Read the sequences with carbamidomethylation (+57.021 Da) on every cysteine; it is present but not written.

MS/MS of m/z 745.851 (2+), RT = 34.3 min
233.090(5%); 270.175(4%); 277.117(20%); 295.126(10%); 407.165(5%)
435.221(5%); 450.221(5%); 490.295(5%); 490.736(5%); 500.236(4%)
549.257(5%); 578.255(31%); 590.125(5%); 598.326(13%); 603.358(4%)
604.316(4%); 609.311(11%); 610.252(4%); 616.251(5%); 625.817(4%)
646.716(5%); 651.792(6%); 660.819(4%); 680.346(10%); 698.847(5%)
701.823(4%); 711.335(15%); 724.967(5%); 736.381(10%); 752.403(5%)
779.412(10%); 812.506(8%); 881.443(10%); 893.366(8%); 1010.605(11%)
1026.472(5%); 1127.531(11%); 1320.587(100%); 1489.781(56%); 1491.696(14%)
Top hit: VAPSSRPGEWEEF
Assignment confidence: high, 90%
PTMs: none; Chemical formula: C67H95N17O22; Theoretical neutral mass: 1489.6838 Da; Matched intensity: 39%; Bond coverage: 5 of 12
Matched peaks: y11 1320.587, y2-H2O 277.117, b6 598.326, y2 295.126, b9 881.443, y7 893.366, y11-H2O^2 651.792, b8 752.403, y4 610.252

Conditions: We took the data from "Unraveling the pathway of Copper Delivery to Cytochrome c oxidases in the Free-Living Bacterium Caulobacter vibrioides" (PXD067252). The sample was taken from Caulobacter vibrioides NA1000. Experimental condition: strain: NA1000; material: whole cells. Protease for the digest: trypsin. Data acquired on timsTOF Pro.